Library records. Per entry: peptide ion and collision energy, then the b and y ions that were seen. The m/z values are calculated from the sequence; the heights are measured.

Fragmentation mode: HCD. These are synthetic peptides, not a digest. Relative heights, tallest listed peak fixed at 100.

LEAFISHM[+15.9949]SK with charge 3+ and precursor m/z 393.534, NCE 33
BEGIN PEAKS
    [605.271, 100.0] (y5)
    [381.180, 69.1] (y3)
    [147.113, 59.4] (y1)
    [718.355, 39.3] (y6)
    [243.134, 33.0] (b2)
    [518.239, 28.3] (y4)
    [303.139, 16.9] (y5(2+))
    [359.681, 13.6] (y6(2+))
    [234.145, 12.7] (y2)
    [433.215, 11.3] (y7(2+))
    [461.239, 8.9] (b4)
    [314.171, 7.3] (b3)
    [865.424, 7.3] (y7)
    [468.734, 5.7] (y8(2+))
    [574.324, 4.1] (b5)
END PEAKS

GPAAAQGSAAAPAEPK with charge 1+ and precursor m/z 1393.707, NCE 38
BEGIN PEAKS
    [244.166, 100.0] (y2)
    [541.298, 54.6] (y5)
    [368.193, 40.7] (b5)
    [297.156, 40.6] (b4)
    [226.119, 40.2] (b3)
    [612.335, 17.0] (y6)
    [155.081, 11.6] (b2)
    [147.113, 11.6] (y1)
    [496.251, 10.7] (b6)
    [683.372, 7.3] (y7)
    [711.342, 6.2] (b9)
    [444.245, 6.1] (y4)
    [782.379, 5.7] (b10)
    [373.208, 4.7] (y3)
    [754.409, 4.0] (y8)
    [640.305, 4.0] (b8)
    [853.416, 3.6] (b11)
    [553.273, 3.5] (b7)
    [898.463, 2.2] (y10)
END PEAKS

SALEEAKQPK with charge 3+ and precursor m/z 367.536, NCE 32
BEGIN PEAKS
    [700.399, 100.0] (y6)
    [244.166, 86.3] (y2)
    [829.441, 80.0] (y7)
    [159.076, 68.8] (b2)
    [471.766, 63.4] (y8(2+))
    [415.224, 47.7] (y7(2+))
    [147.113, 47.1] (y1)
    [571.356, 35.7] (y5)
    [286.182, 31.6] (y5(2+))
    [500.319, 27.7] (y4)
    [372.224, 24.2] (y3)
    [507.285, 17.0] (y9(2+))
END PEAKS

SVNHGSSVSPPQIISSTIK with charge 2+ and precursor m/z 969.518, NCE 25
BEGIN PEAKS
    [1083.641, 100.0] (y10)
    [855.396, 70.7] (b9)
    [1170.673, 70.6] (y11)
    [876.468, 53.9] (y17(2+))
    [1500.827, 47.9] (y15)
    [819.446, 45.2] (y16(2+))
    [768.363, 44.3] (b8)
    [438.210, 34.1] (b4)
    [535.309, 29.1] (y5)
    [495.231, 23.0] (b5)
    [1356.773, 22.0] (y13)
    [1177.560, 15.4] (b12)
    [1443.805, 14.4] (y14)
    [582.263, 14.1] (b6)
    [1290.644, 12.7] (b13)
    [648.393, 11.0] (y6)
    [645.826, 9.5] (b13(2+))
    [669.295, 9.1] (b7)
    [260.197, 8.7] (y2)
    [1403.728, 8.4] (b14)
    [1269.741, 8.1] (y12)
    [147.113, 5.7] (y1)
END PEAKS

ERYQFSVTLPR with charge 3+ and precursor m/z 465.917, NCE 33
BEGIN PEAKS
    [486.303, 100.0] (y4)
    [585.372, 40.6] (y5)
    [577.273, 37.3] (b4)
    [272.172, 32.7] (y2)
    [672.404, 25.4] (y6)
    [175.119, 23.3] (y1)
    [811.373, 18.5] (b6)
    [385.256, 18.2] (y3)
    [724.341, 18.0] (b5)
    [449.214, 5.4] (b3)
    [819.472, 4.9] (y7)
    [286.151, 4.2] (b2)
    [289.140, 4.0] (b4(2+))
    [406.190, 3.8] (b6(2+))
    [611.317, 2.2] (b10(2+))
    [910.442, 2.1] (b7)
END PEAKS

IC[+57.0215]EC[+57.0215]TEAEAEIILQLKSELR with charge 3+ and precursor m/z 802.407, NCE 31
BEGIN PEAKS
    [274.122, 100.0] (b2)
    [1066.549, 82.4] (y18(2+))
    [986.599, 71.4] (y8)
    [1002.028, 65.8] (y17(2+))
    [922.012, 65.0] (y16(2+))
    [806.967, 58.1] (y14(2+))
    [873.515, 57.5] (y7)
    [1099.683, 54.6] (y9)
    [871.488, 52.1] (y15(2+))
    [504.278, 48.7] (y4)
    [632.373, 42.3] (y5)
    [745.457, 41.0] (y6)
    [288.203, 38.1] (y2)
    [706.927, 33.0] (y12(2+))
    [771.448, 31.7] (y13(2+))
    [403.165, 28.0] (b3)
    [1212.767, 25.8] (y10)
    [1412.847, 23.7] (y12)
    [1146.564, 22.2] (y19(2+))
    [1341.810, 18.6] (y11)
    [175.119, 17.5] (y1)
    [671.409, 14.1] (y11(2+))
    [550.345, 14.1] (y9(2+))
    [606.887, 14.1] (y10(2+))
    [493.803, 10.4] (y8(2+))
    [1193.445, 8.9] (b10)
    [417.246, 8.7] (y3)
    [437.261, 8.3] (y7(2+))
    [563.195, 4.7] (b4)
    [1541.890, 4.3] (y13)
END PEAKS

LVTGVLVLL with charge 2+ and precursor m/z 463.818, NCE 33
BEGIN PEAKS
    [132.102, 100.0] (y1)
    [213.160, 84.6] (b2)
    [583.381, 73.7] (b6)
    [714.476, 41.3] (y7)
    [470.297, 26.2] (b5)
    [682.450, 15.9] (b7)
    [245.186, 15.6] (y2)
    [813.544, 8.2] (y8)
END PEAKS

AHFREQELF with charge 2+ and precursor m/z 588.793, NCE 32
BEGIN PEAKS
    [449.712, 100.0] (b7(2+))
    [898.417, 53.5] (b7)
    [209.103, 50.9] (b2)
    [968.484, 39.7] (y7)
    [166.086, 23.3] (y1)
    [385.191, 22.8] (b6(2+))
    [506.254, 21.4] (b8(2+))
    [553.275, 14.5] (y8(2+))
    [769.374, 11.3] (b6)
    [279.170, 9.9] (y2)
    [1011.501, 9.1] (b8)
    [821.415, 8.4] (y6)
    [356.172, 5.8] (b3)
    [641.315, 4.4] (b5)
    [512.273, 3.2] (b4)
    [321.161, 1.2] (b5(2+))
    [1105.542, 1.0] (y8)
    [256.640, 0.4] (b4(2+))
    [408.213, 0.4] (y3)
    [536.271, 0.2] (y4)
END PEAKS

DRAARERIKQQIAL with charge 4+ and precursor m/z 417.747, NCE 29
BEGIN PEAKS
    [512.962, 100.0] (b13(3+))
    [489.283, 60.0] (b12(3+))
    [451.588, 46.9] (b11(3+))
    [132.102, 26.3] (y1)
    [203.139, 11.7] (y2)
    [408.902, 4.1] (b10(3+))
    [676.879, 2.4] (b11(2+))
    [285.659, 0.8] (b5(2+))
    [484.773, 0.7] (b8(2+))
    [350.180, 0.7] (b6(2+))
    [612.850, 0.6] (b10(2+))
    [428.231, 0.4] (b7(2+))
    [272.135, 0.3] (b2)
END PEAKS

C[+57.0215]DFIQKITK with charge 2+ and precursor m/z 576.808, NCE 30
BEGIN PEAKS
    [276.065, 100.0] (b2)
    [423.133, 84.1] (b3)
    [248.160, 73.2] (y2)
    [147.113, 66.7] (y1)
    [877.551, 60.3] (y7)
    [730.482, 56.6] (y6)
    [617.398, 54.1] (y5)
    [905.455, 29.1] (b7)
    [489.340, 28.2] (y4)
    [992.578, 21.8] (y8)
    [439.279, 20.1] (y7(2+))
    [361.245, 18.7] (y3)
    [1006.503, 16.3] (b8)
    [664.276, 10.8] (b5)
    [536.217, 7.8] (b4)
    [503.755, 4.2] (b8(2+))
END PEAKS

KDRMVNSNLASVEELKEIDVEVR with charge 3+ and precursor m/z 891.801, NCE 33
BEGIN PEAKS
    [175.119, 100.0] (y1)
    [859.452, 96.0] (y7)
    [502.298, 77.3] (y4)
    [987.547, 75.4] (y8)
    [274.187, 69.6] (y2)
    [730.409, 52.4] (y6)
    [494.277, 34.8] (y8(2+))
    [1100.631, 30.8] (y9)
    [608.809, 29.7] (b11(2+))
    [617.325, 26.4] (y5)
    [1129.578, 26.0] (b10)
    [972.496, 24.2] (b17(2+))
    [722.864, 21.0] (b13(2+))
    [529.774, 20.6] (b9(2+))
    [565.293, 19.6] (b10(2+))
    [658.343, 14.6] (b12(2+))
END PEAKS

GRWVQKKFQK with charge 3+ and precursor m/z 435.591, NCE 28
BEGIN PEAKS
    [499.278, 100.0] (b4)
    [627.336, 79.2] (b5)
    [579.830, 73.7] (b9(2+))
    [550.335, 72.2] (y4)
    [422.240, 59.9] (y3)
    [755.431, 58.3] (b6)
    [678.430, 54.9] (y5)
    [147.113, 53.0] (y1)
    [515.801, 47.9] (b8(2+))
    [400.209, 38.0] (b3)
    [442.267, 36.5] (b7(2+))
    [214.130, 24.4] (b2)
    [883.526, 16.5] (b7)
    [275.171, 14.5] (y2)
    [806.488, 12.4] (y6)
    [546.322, 11.6] (y8(2+))
    [339.719, 10.6] (y5(2+))
    [275.671, 9.2] (y4(2+))
    [200.608, 8.2] (b3(2+))
    [378.219, 5.4] (b6(2+))
END PEAKS